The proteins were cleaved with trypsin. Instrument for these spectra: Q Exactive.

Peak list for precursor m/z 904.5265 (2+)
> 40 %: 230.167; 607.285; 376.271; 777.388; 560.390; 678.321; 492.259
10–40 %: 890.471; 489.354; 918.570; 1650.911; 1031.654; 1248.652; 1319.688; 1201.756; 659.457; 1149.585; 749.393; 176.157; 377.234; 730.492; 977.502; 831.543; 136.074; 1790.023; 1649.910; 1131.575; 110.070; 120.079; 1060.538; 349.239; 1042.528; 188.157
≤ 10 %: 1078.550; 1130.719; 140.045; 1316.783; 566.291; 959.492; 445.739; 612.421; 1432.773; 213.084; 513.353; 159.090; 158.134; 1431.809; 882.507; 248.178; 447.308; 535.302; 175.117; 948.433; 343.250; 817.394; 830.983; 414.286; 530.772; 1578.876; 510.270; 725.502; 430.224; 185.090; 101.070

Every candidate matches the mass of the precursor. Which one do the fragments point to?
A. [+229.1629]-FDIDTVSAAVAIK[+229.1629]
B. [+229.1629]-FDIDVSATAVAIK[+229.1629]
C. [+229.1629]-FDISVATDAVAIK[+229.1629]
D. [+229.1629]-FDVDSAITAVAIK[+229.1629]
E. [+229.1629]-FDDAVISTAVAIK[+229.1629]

Choice E, [+229.1629]-FDDAVISTAVAIK[+229.1629]. How many b and y ions match? 14 for A, 16 for B, 14 for C, 16 for D and 24 for E.

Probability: 99%
Marked peaks:
mz,ion
120.08,imm. F
230.17,cleaved tag
349.24,a1
376.27,y1
377.23,b1
489.35,y2
492.26,b2
560.39,y3
607.29,b3
659.46,y4
678.32,b4
730.49,y5
749.39,a5
777.39,b5
831.54,y6
890.47,b6
918.57,y7
959.49,b7-18
977.50,b7
1031.65,y8
1060.54,b8-18
1078.55,b8
1130.72,y9
1131.58,b9-18
1149.59,b9
1201.76,y10
1248.65,b10
1316.78,y11
1319.69,b11
1431.81,y12
1432.77,b12